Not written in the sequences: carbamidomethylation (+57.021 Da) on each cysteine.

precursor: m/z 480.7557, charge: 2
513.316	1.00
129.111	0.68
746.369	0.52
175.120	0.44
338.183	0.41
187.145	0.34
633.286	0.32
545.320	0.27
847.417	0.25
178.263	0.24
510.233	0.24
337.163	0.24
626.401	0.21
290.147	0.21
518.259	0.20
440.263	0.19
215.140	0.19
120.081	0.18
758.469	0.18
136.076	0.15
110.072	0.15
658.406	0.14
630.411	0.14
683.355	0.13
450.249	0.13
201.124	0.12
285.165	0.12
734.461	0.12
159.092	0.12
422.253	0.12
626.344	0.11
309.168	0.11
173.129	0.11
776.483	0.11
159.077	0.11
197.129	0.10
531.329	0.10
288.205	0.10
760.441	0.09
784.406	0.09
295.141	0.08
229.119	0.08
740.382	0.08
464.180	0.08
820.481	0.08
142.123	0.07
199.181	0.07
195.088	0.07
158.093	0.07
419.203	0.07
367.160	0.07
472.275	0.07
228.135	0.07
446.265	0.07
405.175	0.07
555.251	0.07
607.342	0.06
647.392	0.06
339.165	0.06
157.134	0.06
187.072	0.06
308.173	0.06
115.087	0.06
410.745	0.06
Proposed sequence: LTLDIDDR, 99%
Precursor error: +4.7 ppm; Explained intensity: 26%; Cleavages seen: 7 of 7; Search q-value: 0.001; From protein: HTH-type transcriptional regulator TtuA (RHE_CH00344, Q2KDC0); Observed mass: 959.497 Da; Residues the ladder does not order: none
Identified fragments:
mz,ion
175.120,y1
290.147,y2
405.175,y3
518.259,y4
633.286,y5
746.369,y6
847.417,y7
215.140,b2
158.093,y1-NH3
197.129,b2-H2O
187.145,a2

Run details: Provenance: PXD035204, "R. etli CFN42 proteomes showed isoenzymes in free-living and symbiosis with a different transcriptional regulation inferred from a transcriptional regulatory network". Sampled organism(s): Rhizobium etli CFN 42. The sample: strain: CFN42; material: bacteroids from root nodules; setting: symbiosis with Phaseolus vulgaris; time: 18 days post-inoculation. The peptides result from digestion with trypsin. Mass spectrometer LTQ, fragmentation HCD.